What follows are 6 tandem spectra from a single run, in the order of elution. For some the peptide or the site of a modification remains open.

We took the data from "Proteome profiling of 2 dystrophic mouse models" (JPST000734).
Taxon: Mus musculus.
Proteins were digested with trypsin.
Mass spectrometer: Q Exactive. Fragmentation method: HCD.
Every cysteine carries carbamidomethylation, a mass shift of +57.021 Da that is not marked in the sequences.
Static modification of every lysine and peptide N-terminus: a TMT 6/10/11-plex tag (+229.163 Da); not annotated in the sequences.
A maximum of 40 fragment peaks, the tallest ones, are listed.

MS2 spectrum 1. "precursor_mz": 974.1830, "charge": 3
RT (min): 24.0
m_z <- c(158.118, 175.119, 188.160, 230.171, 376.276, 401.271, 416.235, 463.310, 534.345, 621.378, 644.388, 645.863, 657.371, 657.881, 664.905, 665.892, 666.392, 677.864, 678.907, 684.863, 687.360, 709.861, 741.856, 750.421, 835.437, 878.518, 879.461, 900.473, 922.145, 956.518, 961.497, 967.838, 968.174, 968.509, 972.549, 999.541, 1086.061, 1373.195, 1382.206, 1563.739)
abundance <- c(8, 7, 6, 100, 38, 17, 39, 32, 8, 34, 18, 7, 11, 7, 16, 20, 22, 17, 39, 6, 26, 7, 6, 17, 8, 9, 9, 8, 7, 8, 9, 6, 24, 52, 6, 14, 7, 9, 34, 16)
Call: ADRDAAAVKPTENNEEESASK picked at isotope +1 (99%)
PTMs: only the fixed ones
Share of listed intensity explained: 65%
Taxon: Mus musculus
Residues whose order the peaks leave open: A1-D2, R3-D4, P10-N14
Assignments:
mz,ion
376.28,y1
463.31,y2
534.35,y3
621.38,y4
750.42,y5
879.46,y6
1563.74,y12
835.44,y19+++
416.24,b2
687.36,b4
900.47,b7
999.54,b8
678.91,b9++
956.52,b14++
967.84,prec-H2O+++
968.17,prec-NH3+++
230.17,cleaved tag
968.51,prec-NH3+++ isotope

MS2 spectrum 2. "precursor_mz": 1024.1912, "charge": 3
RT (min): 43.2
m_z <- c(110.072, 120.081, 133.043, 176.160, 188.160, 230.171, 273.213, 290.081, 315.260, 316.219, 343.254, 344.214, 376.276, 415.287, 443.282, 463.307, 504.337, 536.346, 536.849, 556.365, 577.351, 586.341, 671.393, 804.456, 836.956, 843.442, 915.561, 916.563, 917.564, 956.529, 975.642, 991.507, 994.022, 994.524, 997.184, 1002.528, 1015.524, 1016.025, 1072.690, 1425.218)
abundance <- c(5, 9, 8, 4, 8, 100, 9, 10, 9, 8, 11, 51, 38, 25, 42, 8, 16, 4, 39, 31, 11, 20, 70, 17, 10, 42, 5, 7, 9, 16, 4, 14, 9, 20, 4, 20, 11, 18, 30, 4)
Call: NVIDGDLCEQFNSM[Oxidation]EPNKQK picked at isotope +1 (80%); else NVIDGDLCEQFN[Deamidated]SM[Oxidation]EPNKQK (10%)
Taxon: Mus musculus
Assignments (best match):
mz,ion
376.28,y1
504.34,y2
975.64,y4
1072.69,y5
536.85,y5++
344.21,b1
443.28,b2
556.37,b3
671.39,b4
843.44,b6
956.53,b7
316.22,a1
415.29,a2
1002.53,prec-CH4SO+++
290.08,int(CE)
120.08,immonium F
133.04,immonium C(cam)
230.17,cleaved tag

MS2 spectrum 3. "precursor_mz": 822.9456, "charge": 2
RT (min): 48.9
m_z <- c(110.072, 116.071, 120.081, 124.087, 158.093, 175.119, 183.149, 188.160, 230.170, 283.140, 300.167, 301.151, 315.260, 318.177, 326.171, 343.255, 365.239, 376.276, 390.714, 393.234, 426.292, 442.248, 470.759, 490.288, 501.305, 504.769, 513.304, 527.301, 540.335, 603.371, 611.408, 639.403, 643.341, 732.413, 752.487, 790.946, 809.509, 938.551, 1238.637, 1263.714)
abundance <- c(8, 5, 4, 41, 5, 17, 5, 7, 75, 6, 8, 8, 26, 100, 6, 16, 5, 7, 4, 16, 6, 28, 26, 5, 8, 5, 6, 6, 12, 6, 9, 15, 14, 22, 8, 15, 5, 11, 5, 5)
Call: IM[Oxidation]NVIGEPIDE[Methyl]R (40%)
Assignments:
mz,ion
175.12,y1
318.18,y2
643.34,y5
343.26,b1
490.29,b2
158.09,y1-NH3
300.17,y2-H2O
301.15,y2-NH3
1238.64,y11-CH4SO
426.29,b2-CH4SO
540.34,b3-CH4SO
639.40,b4-CH4SO
752.49,b5-CH4SO
809.51,b6-CH4SO
938.55,b7-CH4SO
1263.71,b10-CH4SO
315.26,a1
790.95,prec-CH4SO++
326.17,int(PID)
230.17,cleaved tag

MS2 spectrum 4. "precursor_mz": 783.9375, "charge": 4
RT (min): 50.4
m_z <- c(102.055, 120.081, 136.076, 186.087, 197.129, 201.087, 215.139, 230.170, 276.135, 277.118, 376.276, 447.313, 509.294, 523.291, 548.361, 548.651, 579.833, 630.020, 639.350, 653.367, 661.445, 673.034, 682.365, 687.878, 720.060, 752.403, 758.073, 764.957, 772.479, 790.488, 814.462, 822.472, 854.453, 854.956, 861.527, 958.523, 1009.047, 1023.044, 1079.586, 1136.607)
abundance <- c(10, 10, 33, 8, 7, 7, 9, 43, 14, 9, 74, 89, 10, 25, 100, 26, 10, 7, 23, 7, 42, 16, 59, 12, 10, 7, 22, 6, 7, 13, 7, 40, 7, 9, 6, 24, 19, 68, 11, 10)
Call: IKELTERAEDEE[Methyl]EINAELTAK (45%); else IKELTERAEDE[Methyl]EEINAELTAK (45%)
Taxon: Mus musculus
Assignments (best match):
mz,ion
376.28,y1
447.31,y2
548.36,y3
661.45,y4
790.49,y5
861.53,y6
764.96,b9++
822.47,b10++
548.65,b10+++
958.52,b12++
639.35,b12+++
1023.04,b13++
682.37,b13+++
1079.59,b14++
720.06,b14+++
1136.61,b15++
758.07,b15+++
772.48,y5-H2O
186.09,int(NA)
197.13,int(LT-H2O)
201.09,int(AE)
215.14,int(LT)
102.06,immonium E
230.17,cleaved tag

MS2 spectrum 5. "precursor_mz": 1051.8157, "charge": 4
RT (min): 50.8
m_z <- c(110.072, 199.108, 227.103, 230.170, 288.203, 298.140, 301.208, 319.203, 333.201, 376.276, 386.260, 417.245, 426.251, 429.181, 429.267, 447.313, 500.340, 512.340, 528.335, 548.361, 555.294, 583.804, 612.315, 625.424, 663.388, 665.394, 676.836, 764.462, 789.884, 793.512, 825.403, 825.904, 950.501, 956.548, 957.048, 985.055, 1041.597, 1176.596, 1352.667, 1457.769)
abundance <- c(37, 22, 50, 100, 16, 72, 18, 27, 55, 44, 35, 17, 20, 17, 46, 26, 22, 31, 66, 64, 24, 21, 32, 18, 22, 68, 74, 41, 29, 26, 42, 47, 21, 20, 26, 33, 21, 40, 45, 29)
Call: AQVHVSEEGGEPEAMLQVLGPKPALPEGTEDTAK picked at isotope +2 (98%)
PTMs: only the fixed ones
Share of listed intensity explained: 93%
Taxon: Mus musculus
Residues whose order the peaks leave open: P12-E13, M15-V18, P21-K22, P23-L25, P26-E27, G28-E30
Assignments:
mz,ion
376.28,y1
447.31,y2
548.36,y3
663.39,y4
950.50,y7
1176.60,y9
1457.77,y12
956.55,y14++
985.06,y15++
1041.60,y16++
301.21,b1
429.27,b2
528.34,b3
665.39,b4
333.20,b4++
764.46,b5
426.25,b6++
555.29,b8++
583.80,b9++
612.32,b10++
1352.67,b11
676.84,b11++
789.88,b13++
825.40,b14++
417.25,b6-H2O++
500.34,a3
199.11,int(EP-CO)
227.10,int(EP)
298.14,int(PEA)
429.18,int(PEAM)
512.34,int(GPK)
625.42,int(LGPK)
110.07,immonium H
230.17,cleaved tag
825.90,b14++ isotope
957.05,y14++ isotope

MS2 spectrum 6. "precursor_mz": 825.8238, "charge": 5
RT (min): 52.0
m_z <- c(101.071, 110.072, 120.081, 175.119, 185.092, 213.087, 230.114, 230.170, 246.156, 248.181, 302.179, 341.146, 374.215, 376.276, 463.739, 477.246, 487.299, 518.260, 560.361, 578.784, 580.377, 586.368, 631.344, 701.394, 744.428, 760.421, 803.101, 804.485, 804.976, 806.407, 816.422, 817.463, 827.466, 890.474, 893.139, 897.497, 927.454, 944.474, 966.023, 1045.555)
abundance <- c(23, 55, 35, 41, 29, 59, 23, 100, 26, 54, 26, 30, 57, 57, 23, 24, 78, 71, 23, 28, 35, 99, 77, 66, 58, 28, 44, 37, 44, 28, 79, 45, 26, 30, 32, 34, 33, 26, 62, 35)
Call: CQILVSDIDYKHPLHEWTCLPDQN[Deamidated]DVIQAR picked at isotope +2 (90%)
PTMs: deamidation on N24
Share of listed intensity explained: 71%
Taxon: Mus musculus
Residues whose order the peaks leave open: C1-Q2, V5-D7, I8-K11, P13-E16, W17-L20, P21-D22
Assignments:
mz,ion
175.12,y1
246.16,y2
374.22,y3
487.30,y4
586.37,y5
701.39,y6
816.42,y7
944.47,y8
578.78,y10++
518.26,b2
631.34,b3
744.43,b4
1045.56,b7
897.50,b11++
966.02,b12++
803.10,b16+++
927.45,y8-NH3
463.74,y8-H2O++
185.09,int(PD-CO)
213.09,int(PD)
341.15,int(PDQ)
477.25,int(PLHE)
101.07,immonium Q
110.07,immonium H
230.17,cleaved tag